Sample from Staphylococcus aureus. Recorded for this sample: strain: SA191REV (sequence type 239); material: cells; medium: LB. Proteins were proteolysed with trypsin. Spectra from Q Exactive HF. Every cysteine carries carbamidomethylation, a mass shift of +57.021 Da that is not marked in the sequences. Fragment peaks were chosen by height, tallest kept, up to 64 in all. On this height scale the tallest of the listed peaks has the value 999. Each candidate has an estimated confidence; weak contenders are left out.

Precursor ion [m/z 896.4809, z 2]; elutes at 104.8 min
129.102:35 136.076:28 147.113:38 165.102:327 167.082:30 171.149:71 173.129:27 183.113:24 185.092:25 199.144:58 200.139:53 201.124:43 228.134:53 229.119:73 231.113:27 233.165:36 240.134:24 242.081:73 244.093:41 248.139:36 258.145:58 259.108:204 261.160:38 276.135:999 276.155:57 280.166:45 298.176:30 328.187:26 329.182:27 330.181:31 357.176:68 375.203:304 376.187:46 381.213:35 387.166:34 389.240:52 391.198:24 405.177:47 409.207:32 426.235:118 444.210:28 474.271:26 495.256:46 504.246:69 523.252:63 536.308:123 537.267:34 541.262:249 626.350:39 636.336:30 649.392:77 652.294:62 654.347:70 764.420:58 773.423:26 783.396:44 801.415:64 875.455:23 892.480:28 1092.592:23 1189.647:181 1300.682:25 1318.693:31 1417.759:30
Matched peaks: y1-H2O+ at 129.102, y1+ at 147.113, int. PS-H2O at 167.082, int. VV-CO at 171.149, int. SL-CO at 173.129, int. SL-H2O at 183.113, int. PS at 185.092, int. VV at 199.144, int. QV-CO at 200.139, int. SL at 201.124, int. QV at 228.134, int. VE at 229.119, int. IF-CO at 233.165, int. QD at 244.093, a2+ at 248.139, y2-H2O+ at 258.145, b2-NH3+ at 259.108, int. IF at 261.160, b2+ at 276.135, y2+ at 276.155, int. PSL-H2O at 280.166, int. PSL at 298.176, int. VVE at 328.187, int. SLQ at 329.182, int. LQD at 357.176, b3+ at 375.203, int. DIF at 376.187, y3+ at 389.240, int. PSLQ at 426.235, int. SLQD at 444.210, b4+ at 474.271, int. QDIF at 504.246, y4+ at 536.308, int. PSLQD at 541.262, y5+ at 649.392, int. PSLQDI at 654.347, y6+ at 764.420, y7-NH3+ at 875.455, y7+ at 892.480, y9+ at 1092.592, y10+ at 1189.647, y11-H2O+ at 1300.682, y11+ at 1318.693, y12+ at 1417.759
Sequences that fit: {"FQVVEPSLQDIFIEK": "very strong"}
Mods: none
Backbone bonds with an ion: 12 of 14
Observed mass: 1790.947 Da